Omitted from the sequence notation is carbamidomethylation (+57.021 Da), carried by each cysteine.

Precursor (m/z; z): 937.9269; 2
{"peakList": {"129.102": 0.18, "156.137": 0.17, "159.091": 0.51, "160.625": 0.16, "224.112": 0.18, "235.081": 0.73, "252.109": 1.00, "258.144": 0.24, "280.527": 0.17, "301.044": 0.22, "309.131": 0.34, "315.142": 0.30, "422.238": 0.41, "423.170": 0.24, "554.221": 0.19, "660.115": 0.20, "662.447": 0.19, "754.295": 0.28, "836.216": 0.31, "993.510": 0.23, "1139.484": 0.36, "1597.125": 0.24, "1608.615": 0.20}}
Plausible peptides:
1) NHGNMAEAGSVAWQFQK | 99%
Formula: C81H119N25O25S; Calculated mass: 1873.8530 Da; Mass error: -7.3 ppm; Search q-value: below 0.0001; Organism: Nitrospira moscoviensis; Observed mass: 1873.839 Da; Order not fixed by the main ion series: N1-H2, A6-E7, A8-G9, S10-A12, W13-Q14, F15-K17
Peaks accounted for: 422.238 (y3) | 993.510 (y8) | 252.109 (b2) | 309.131 (b3) | 423.170 (b4) | 554.221 (b5) | 754.295 (b7) | 1139.484 (b12) | 129.102 (y1-H2O) | 258.144 (y2-NH3) | 235.081 (b2-NH3) | 224.112 (a2) | 315.142 (int WQ) | 159.091 (Imm-W)

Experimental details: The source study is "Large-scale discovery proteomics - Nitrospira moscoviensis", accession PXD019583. Sample: Nitrospira moscoviensis. Proteins were cut into peptides with trypsin. Which instrument? Q Exactive.